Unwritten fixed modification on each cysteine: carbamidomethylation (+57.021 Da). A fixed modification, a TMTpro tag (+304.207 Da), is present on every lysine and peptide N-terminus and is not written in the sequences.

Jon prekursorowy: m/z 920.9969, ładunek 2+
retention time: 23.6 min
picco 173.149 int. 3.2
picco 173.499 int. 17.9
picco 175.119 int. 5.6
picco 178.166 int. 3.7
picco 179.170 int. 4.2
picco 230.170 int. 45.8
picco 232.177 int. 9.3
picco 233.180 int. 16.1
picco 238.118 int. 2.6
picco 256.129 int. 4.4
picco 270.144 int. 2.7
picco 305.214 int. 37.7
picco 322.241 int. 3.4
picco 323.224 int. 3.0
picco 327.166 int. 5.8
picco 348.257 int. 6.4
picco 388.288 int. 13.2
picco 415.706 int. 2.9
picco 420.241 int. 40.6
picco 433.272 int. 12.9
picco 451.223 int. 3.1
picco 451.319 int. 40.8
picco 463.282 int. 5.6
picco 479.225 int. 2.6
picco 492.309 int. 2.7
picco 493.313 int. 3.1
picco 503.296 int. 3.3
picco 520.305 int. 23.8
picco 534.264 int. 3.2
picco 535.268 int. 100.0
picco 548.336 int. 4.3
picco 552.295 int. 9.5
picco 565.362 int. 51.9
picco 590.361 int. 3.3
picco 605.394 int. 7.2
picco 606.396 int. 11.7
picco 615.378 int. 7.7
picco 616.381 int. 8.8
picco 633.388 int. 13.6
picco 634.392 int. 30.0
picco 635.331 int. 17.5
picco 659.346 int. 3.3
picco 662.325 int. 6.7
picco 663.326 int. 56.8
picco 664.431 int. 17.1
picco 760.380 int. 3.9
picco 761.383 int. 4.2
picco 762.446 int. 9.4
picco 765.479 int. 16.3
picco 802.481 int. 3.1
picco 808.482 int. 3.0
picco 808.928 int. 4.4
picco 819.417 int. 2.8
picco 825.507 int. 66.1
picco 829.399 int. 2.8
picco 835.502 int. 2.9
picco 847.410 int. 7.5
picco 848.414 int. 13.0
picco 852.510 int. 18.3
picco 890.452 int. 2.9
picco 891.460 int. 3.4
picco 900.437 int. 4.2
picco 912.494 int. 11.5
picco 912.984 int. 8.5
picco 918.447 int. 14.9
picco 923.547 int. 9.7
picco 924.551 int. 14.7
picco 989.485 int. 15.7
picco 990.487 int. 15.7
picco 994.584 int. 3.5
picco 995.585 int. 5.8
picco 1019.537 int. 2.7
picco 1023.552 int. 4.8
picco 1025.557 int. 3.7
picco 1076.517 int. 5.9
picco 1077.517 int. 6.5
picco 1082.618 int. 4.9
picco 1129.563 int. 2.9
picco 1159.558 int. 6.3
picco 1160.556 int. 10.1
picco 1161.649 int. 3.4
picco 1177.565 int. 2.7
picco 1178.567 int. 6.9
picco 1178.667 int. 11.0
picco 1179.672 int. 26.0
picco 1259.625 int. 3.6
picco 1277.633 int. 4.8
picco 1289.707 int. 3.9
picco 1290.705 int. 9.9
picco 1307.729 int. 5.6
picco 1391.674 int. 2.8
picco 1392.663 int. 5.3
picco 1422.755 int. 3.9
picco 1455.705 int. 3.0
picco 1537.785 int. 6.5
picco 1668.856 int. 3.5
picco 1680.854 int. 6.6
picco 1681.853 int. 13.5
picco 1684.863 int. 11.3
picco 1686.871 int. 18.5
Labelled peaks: y1 at 451.319, y2 at 565.362, y3 at 664.431, y4 at 765.479, y5 at 852.510, y6 at 923.547, y7 at 994.584, y9 at 1178.667, b1 at 420.241, b2 at 535.268, b3 at 663.326, b4 at 760.380, b5 at 847.410, b6 at 918.447, b7 at 989.485, b8 at 1076.517, b9 at 1177.565, y2-NH3 at 548.336, y9-NH3 at 1161.649, y10-NH3 at 1289.707, b5-H2O at 829.399, b6-H2O at 900.437, b9-H2O at 1159.558, a3 at 635.331, a5 at 819.417, a6 at 890.452, PSA-H2O internal at 238.118, PSA internal at 256.129, PSAA internal at 327.166, intact tag at 305.214, b7 M+1 at 990.487, b8 M+1 at 1077.517
Matches:
1. DDQPSAASTVNK (confidence 0.99)
PTMs: only the fixed ones
Formula: C65[13C]14H131N17[15N]4O28
Theoretical neutral mass: 1839.9824 Da
Precursor mass error: -1.7 ppm
Backbone bonds with an ion: 11 of 11
From protein: Rho family-interacting cell polarization regulator 1 (Ripor1, Q4FZU8)
Position in protein: 322-333
Measured neutral mass: 1839.979 Da

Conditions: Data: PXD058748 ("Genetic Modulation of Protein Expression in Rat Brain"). Species of origin: Rattus norvegicus. Protein digestion was performed with trypsin. Spectra from Orbitrap Fusion, fragmentation method HCD.